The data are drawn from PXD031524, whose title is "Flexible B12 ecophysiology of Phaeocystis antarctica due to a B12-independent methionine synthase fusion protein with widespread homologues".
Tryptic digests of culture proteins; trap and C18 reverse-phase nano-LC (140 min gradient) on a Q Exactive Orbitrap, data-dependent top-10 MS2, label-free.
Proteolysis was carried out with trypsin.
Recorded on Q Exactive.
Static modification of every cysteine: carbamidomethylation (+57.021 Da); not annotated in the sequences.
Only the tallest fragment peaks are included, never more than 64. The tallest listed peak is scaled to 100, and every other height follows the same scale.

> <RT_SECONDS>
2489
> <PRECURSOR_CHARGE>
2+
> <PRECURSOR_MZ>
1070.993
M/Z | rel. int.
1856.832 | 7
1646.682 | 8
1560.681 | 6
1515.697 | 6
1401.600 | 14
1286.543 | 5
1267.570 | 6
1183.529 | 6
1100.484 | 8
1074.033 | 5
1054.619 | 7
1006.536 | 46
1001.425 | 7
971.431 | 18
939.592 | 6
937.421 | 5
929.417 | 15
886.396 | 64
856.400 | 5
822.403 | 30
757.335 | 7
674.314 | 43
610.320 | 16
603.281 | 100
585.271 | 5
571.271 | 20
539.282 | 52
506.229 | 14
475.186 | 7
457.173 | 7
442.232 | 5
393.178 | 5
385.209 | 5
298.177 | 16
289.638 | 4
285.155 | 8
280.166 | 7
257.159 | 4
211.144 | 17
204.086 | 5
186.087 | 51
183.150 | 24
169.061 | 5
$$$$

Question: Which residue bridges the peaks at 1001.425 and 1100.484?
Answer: They sit 99.059 apart, and that matches valine (V) (residue mass 99.068).

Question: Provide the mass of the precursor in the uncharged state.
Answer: Neutral mass = 2 × (m/z − 1.00728) = 2139.971 Da.

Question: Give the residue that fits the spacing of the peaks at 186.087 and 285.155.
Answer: It works out to 99.068, which fits valine (V) (residue mass 99.068).

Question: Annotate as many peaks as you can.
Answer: y(5) at 603.281, y(8) at 886.396, y(5)-CH4SO at 539.282, b(2) at 186.087, y(6) at 674.314, y(8)-CH4SO at 822.403, internal PL-CO at 183.150, internal PLSSAD at 571.271, internal PL at 211.144, y(6)-CH4SO at 610.320, internal PLS at 298.177, y(4) at 506.229, y(13) at 1401.600, y(10) at 1100.484, y(16) at 1646.682, b(3) at 285.155, y(9) at 1001.425, internal PPM[+15.9949]D at 457.173, y(18) at 1856.832, internal PLS-H2O at 280.166, y(4)-CH4SO at 442.232, y(12) at 1286.543, y(5)-H2O at 585.271, b(2)-NH3 at 169.061, y(9)-CH4SO at 937.421, internal PLSS at 385.209, a(3) at 257.159

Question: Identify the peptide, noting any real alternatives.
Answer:
#1 ANVPLSSADGEVDPDAPPM[+15.9949]DK (prob. 0.99)